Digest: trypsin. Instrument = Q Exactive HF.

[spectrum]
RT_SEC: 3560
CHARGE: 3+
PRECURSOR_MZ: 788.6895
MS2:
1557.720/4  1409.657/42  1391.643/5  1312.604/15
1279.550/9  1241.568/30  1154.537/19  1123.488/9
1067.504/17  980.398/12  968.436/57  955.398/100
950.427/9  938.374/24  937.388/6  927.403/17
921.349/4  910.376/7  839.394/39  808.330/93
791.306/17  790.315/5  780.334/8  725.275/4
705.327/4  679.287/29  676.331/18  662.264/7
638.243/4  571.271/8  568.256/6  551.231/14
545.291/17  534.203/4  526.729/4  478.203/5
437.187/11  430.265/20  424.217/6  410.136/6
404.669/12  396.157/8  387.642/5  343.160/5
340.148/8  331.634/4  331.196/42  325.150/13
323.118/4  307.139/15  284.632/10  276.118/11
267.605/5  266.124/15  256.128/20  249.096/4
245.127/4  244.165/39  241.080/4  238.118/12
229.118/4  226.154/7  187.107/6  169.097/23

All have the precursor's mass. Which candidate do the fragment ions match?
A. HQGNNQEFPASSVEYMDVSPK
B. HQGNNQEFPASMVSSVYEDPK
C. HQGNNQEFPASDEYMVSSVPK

A. b and y ions that find a matching peak: 25 for A, 18 for B and 19 for C.

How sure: firm, 99%
Peak annotations: internal PA = 169.097; internal SV = 187.107; y2-H2O = 226.154; internal VE = 229.118; internal PAS-H2O = 238.118; y2 = 244.165; internal FP = 245.127; b2-NH3 = 249.096; internal PAS = 256.128; b2 = 266.124; b5-NH3++ = 267.605; b5++ = 276.118; y3 = 331.196; b6-NH3++ = 331.634; b6++ = 340.148; internal PASS = 343.160; b7-NH3++ = 396.157; b7++ = 404.669; internal YMD = 410.136; y4 = 430.265; b4 = 437.187; b8++ = 478.203; b9++ = 526.729; b5-NH3 = 534.203; y5 = 545.291; b5 = 551.231; internal PASSVE = 571.271; b6-NH3 = 662.264; y6 = 676.331; b6 = 679.287; y13++ = 705.327; a7 = 780.334; b7-H2O = 790.315; b7-NH3 = 791.306; b7 = 808.330; y7 = 839.394; a8 = 927.403; b8-H2O = 937.388; b8-NH3 = 938.374; y8-H2O = 950.427; b8 = 955.398; y8 = 968.436; y9 = 1067.504; b10 = 1123.488; y10 = 1154.537; y11 = 1241.568; b12-H2O = 1279.550; y12 = 1312.604; y13-H2O = 1391.643; y13 = 1409.657